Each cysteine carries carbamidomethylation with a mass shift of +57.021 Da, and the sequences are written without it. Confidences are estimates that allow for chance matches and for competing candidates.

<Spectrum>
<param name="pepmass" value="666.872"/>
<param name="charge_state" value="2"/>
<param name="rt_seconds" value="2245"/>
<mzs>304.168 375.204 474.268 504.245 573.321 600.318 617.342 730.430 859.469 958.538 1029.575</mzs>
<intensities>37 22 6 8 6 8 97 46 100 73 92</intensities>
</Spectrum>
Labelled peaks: 304.168: b3+, 375.204: b4+, 474.268: b5+, 600.318: y5-NH3+, 617.342: y5+, 730.430: y6+, 859.469: y7+, 958.538: y8+, 1029.575: y9+
Peptide call: GFVAVEIPFTPR
Chance of being right: 0.90
Modified residues: none | Intensity explained: 97% | Bond coverage: 5 of 11 | Neutral mass: 1331.729 Da | Specificity: one end was not made by the enzyme | Residues whose order the peaks leave open: G1-V3, P8-R12

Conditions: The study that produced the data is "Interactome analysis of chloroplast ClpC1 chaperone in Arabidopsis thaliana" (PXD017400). Sample source (organism): Arabidopsis thaliana. Sample details: material: rosette leaf, StrepTactin affinity eluate. Enzyme: trypsin. Mass spectrometer: Q Exactive.